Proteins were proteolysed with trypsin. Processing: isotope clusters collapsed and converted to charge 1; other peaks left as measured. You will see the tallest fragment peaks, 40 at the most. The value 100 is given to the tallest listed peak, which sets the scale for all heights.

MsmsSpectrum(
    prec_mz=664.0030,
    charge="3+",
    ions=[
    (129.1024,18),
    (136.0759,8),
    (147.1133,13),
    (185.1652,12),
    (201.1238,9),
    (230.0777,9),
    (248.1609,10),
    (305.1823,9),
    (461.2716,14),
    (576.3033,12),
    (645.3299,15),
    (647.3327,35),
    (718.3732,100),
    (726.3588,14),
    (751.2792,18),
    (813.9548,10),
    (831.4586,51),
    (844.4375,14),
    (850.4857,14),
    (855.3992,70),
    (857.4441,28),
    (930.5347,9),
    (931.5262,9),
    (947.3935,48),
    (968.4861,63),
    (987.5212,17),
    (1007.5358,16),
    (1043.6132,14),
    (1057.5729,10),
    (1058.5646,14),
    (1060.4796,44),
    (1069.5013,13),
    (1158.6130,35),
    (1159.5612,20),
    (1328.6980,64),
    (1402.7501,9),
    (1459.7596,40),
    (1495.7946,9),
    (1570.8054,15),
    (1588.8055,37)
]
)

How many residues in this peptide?
20 residues long.

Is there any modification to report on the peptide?
The answer is no.

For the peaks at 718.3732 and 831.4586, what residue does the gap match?
The observed gap, 113.0854, agrees with the residue mass of leucine or isoleucine (L/I), 113.0841.

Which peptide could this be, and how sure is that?
TGSMMQDPVLVLAADGVGTK
P(correct): 99%
Also possible: none in contention

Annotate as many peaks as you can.
* 718.3732 = y8
* 831.4586 = y9
* 947.3935 = b9
* 1060.4796 = b10
* 647.3327 = y7
* 1159.5612 = b11
* 751.2792 = b7
* 129.1024 = y1-18
* 1043.6132 = y11
* 461.2716 = y5
* 147.1133 = y1
* 576.3033 = y6
* 248.1609 = y2
* 930.5347 = y10
* 305.1823 = y3

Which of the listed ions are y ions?
y1, y2, y3, y5, y6, y7, y8, y9, y10 and y11.

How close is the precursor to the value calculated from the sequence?
-2.0 ppm, based on a calculated m/z of 664.0043.

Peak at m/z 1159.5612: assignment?
The peak at m/z 1159.5612 is b11: the first 11 residues (TGSMMQDPVLV), charge 1+.